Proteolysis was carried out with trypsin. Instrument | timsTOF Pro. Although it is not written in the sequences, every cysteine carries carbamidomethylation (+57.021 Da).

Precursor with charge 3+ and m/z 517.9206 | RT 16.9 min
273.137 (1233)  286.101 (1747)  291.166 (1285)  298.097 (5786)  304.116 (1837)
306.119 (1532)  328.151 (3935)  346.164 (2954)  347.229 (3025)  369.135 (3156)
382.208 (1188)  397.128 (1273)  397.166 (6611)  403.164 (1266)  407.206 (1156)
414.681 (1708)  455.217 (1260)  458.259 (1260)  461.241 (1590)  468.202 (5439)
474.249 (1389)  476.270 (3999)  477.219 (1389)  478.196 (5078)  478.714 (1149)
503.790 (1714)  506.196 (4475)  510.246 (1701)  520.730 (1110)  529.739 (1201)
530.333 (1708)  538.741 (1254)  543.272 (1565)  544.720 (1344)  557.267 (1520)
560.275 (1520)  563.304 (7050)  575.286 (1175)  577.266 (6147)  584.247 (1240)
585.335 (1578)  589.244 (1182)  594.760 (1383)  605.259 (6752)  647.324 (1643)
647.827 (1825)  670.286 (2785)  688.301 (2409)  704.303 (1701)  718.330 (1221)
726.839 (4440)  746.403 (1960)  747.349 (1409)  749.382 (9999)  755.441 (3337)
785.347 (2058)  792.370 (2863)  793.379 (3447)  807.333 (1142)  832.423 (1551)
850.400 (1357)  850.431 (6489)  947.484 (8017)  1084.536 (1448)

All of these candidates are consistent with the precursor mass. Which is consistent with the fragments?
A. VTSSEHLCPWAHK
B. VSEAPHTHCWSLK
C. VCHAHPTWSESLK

Option C.

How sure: confident
Peak annotations:
y3	347.23
y4	476.27
y5	563.30
y6	749.38
y7	850.43
y8	947.48
y8^2	474.25
y9	1084.54
y12^2	726.84
b3	397.17
b4	468.20
b5	605.26
b9^2	538.74
y4-18	458.26
y7-18	832.42
y12-17^2	718.33
b7-18	785.35
b9-18^2	529.74
a5	577.27
SES-18 internal	286.10
CH internal	298.10
SES internal	304.12
HAH internal	346.16
CHA internal	369.14
WSE internal	403.16
AHPT internal	407.21
CHAH internal	506.20